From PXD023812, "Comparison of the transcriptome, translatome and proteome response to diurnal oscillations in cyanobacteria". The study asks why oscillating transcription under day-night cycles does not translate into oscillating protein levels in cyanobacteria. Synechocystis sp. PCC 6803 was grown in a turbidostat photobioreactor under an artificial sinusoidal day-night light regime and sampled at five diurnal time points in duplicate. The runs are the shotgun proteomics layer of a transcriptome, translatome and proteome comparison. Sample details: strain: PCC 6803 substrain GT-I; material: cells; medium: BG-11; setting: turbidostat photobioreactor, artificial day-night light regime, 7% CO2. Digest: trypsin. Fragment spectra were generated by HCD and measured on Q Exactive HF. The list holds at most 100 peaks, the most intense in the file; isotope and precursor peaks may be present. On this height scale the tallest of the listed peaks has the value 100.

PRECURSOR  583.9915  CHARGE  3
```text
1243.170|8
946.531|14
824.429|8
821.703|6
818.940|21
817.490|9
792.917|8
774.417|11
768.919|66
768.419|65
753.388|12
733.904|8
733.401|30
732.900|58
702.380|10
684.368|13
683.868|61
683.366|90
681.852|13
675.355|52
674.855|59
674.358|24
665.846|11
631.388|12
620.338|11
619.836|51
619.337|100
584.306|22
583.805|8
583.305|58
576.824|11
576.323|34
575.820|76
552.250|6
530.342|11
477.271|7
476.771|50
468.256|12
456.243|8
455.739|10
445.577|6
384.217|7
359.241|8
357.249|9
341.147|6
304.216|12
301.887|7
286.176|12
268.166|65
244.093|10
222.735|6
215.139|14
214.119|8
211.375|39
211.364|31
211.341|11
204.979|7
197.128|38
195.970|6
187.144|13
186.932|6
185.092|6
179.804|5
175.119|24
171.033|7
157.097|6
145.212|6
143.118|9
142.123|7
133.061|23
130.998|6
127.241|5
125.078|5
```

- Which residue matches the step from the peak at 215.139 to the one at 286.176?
  The two peaks differ by 71.037; this matches alanine (A), residue mass 71.037.

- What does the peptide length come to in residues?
  Residues: 16.

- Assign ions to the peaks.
  y1 +R 175.119; y8++ 476.771; y10++ +PT 575.820; y11++ +S 619.337; y12++ +Q 683.366; y13++ +V 732.900; y14++ +A 768.419; y15++ +T 818.940; b2 +LT 215.139; b3 +A 286.176; y8-NH3++ 468.256; y12-H2O++ 674.358; y12-NH3++ 674.855; b2-H2O 197.128; b3-H2O 268.166; a2 187.144; int. SP-CO 157.097; int. SP 185.092; y8++ M+1 477.271; y10++ M+1 576.323; y10++ M+2 576.824; y11++ M+1 619.836; y11++ M+2 620.338; y12-NH3++ M+1 675.355; y12++ M+1 683.868; y12++ M+2 684.368; y13++ M+1 733.401; y13++ M+2 733.904; y14++ M+1 768.919

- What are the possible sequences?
  LTAVQSPTPPAINERR
How sure: high, 99%
Probable co-eluting peptide: DQDNTEVESVTGAVKR (3+, m/z 583.29): b2 244.093; y5 530.342; y6 631.388; y8 817.490; y9 946.531